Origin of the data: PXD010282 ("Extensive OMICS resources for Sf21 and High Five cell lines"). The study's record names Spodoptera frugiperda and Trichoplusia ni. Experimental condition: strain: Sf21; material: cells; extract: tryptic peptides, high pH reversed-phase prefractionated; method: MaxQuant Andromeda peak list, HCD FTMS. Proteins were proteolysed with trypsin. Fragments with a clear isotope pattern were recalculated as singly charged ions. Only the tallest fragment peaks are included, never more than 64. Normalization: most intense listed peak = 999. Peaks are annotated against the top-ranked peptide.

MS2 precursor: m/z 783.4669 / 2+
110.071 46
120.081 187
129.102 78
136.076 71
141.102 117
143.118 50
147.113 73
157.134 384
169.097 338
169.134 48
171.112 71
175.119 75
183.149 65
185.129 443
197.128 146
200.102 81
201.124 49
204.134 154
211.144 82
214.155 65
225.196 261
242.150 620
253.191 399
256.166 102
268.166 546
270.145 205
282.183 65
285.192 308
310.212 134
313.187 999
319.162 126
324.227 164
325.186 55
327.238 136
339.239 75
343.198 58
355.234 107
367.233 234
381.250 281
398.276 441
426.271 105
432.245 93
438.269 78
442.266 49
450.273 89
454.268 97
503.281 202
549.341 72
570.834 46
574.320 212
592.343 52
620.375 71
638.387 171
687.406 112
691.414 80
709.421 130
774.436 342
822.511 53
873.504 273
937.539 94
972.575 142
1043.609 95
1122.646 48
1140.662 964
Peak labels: 147.113 y1, 204.134 y2, 319.162 y3, 432.245 y4, 503.281 y5, 574.320 y6, 687.406 y7, 774.436 y8, 873.504 y9, 972.575 y10, 1043.609 y11, 1140.662 y12, 570.834 y12++, 185.129 b2, 256.166 b3, 313.187 b4, 426.271 b5, 129.102 y1-H2O, 1122.646 y12-H2O, 157.134 a2, 285.192 a4, 398.276 a5, 141.102 int(PA-CO), 143.118 int(GL-CO), 169.097 int(PA), 171.112 int(GL), 183.149 int(LP-CO), 201.124 int(SL), 211.144 int(LP), 242.150 int(LAG), 268.166 int(GLP), 282.183 int(LPA), 343.198 int(SLAA), 355.234 int(LAGL), 367.233 int(PAVV), 381.250 int(LPAV), 454.268 int(PAVVS)
Rank 1: ALAGLPAVVSLAALDGK (99%)
Modifications: none | Chemical formula: C71H124N18O21 | Explained intensity: 73% | Backbone bonds with an ion: 15 of 16 | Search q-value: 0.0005 | Species: Spodoptera frugiperda | Measured neutral mass: 1564.919 Da | Stretches of unproven order: A1-L2